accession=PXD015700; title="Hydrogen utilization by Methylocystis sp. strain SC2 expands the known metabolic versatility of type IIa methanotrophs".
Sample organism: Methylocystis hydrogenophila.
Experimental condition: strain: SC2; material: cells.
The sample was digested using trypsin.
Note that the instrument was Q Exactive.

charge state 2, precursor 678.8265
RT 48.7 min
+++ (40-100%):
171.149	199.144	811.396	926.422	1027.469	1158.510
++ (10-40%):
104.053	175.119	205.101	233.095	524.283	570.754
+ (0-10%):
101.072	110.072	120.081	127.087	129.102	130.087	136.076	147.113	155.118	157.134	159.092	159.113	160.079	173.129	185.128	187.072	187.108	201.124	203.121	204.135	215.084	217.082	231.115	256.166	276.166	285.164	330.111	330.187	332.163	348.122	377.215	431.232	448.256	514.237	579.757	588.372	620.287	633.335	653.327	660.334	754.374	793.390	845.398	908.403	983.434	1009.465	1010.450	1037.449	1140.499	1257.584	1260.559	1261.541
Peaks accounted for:
* 104.05 = imm. M
* 120.08 = imm. F
* 171.15 = a2
* 175.12 = y1
* 199.14 = b2
* 203.12 = internal-VM-CO
* 205.10 = internal-MT-CO
* 215.08 = internal-MT-H2O
* 217.08 = internal-TD
* 231.12 = internal-VM
* 233.10 = internal-MT
* 276.17 = y2
* 330.11 = internal-MTD-H2O
* 330.19 = b3
* 332.16 = internal-VMT
* 348.12 = internal-MTD
* 377.22 = y3
* 431.23 = b4
* 514.24 = y9²⁺
* 524.28 = y4
* 570.75 = y10-H2O²⁺
* 579.76 = y10²⁺
* 620.29 = y11-H2O²⁺
* 653.33 = y5
* 754.37 = y6
* 793.39 = y7-H2O
* 811.40 = y7
* 908.40 = y8-H2O
* 926.42 = y8
* 1009.47 = y9-H2O
* 1010.45 = y9-NH3
* 1027.47 = y9
* 1140.50 = y10-H2O
* 1158.51 = y10
* 1257.58 = y11
Proposed peptide: VVMTDGTEFTTR
How sure: confident, 99%
Could also be: none close
Share of listed intensity explained: 84% | Backbone bonds with an ion: 11 of 11 | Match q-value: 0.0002 | From protein: Large ribosomal subunit protein bL31 (rpmE, A0A3G8M482) | Measured neutral mass: 1355.638 Da | Stretches of unproven order: none